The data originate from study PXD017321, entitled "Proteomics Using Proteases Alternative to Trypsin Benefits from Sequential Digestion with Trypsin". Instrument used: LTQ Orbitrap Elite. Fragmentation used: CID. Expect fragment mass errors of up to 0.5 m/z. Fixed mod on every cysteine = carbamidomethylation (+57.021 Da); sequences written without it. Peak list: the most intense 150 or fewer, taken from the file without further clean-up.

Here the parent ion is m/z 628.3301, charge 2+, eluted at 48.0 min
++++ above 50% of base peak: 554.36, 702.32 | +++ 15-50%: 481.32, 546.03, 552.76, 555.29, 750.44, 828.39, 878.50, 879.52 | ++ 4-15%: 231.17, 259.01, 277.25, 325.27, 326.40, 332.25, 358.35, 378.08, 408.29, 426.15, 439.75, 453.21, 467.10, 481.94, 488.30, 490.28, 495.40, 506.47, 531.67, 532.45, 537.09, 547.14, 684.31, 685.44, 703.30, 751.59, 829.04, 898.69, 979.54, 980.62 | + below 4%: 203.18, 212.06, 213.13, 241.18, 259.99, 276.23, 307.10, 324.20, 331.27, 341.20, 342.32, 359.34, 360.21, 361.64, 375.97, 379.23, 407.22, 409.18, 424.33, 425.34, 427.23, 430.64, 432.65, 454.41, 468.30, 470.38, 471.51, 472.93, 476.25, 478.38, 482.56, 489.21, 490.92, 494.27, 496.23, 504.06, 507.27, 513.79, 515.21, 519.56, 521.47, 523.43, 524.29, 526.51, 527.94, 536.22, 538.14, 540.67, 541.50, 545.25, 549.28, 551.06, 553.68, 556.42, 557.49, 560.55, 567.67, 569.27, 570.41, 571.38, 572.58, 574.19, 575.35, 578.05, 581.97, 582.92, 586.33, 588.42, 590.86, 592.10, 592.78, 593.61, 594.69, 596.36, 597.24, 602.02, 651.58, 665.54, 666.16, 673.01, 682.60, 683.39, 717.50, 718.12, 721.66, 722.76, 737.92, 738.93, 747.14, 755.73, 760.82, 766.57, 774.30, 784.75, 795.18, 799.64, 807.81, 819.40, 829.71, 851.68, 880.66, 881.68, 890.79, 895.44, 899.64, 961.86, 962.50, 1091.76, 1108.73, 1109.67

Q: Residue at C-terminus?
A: Glutamate (E).

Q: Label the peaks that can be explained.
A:
y(3) +TEE	378.08
y(6) +PVQ	702.32
b(6)	554.36
b(8) +PV	750.44
b(9) +Q	878.50
b(9)^2	439.75
b(10) +T	979.54
b(10)^2	490.28
y(2)-H2O	259.01
y(6)-H2O	684.31
b(3)-H2O	212.06
b(10)-NH3	962.50
y(3) iso1	379.23
b(6) iso1	555.29
y(6) iso1	703.30
b(8) iso1	751.59
b(9) iso1	879.52
b(10) iso1	980.62

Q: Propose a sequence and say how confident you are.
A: TGAKPVPVQTEE
Conf.: 99%

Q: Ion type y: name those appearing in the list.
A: y3 and y6.

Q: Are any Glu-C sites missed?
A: Yes: after E11 (1 in all).

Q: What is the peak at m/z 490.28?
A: The ion observed at m/z 490.28 is b(10)^2. It represents the first 10 residues (TGAKPVPVQT), charge 2+.

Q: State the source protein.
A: U3 small nucleolar ribonucleoprotein protein mpp10 (mpp10, O13910), residues 349 to 360.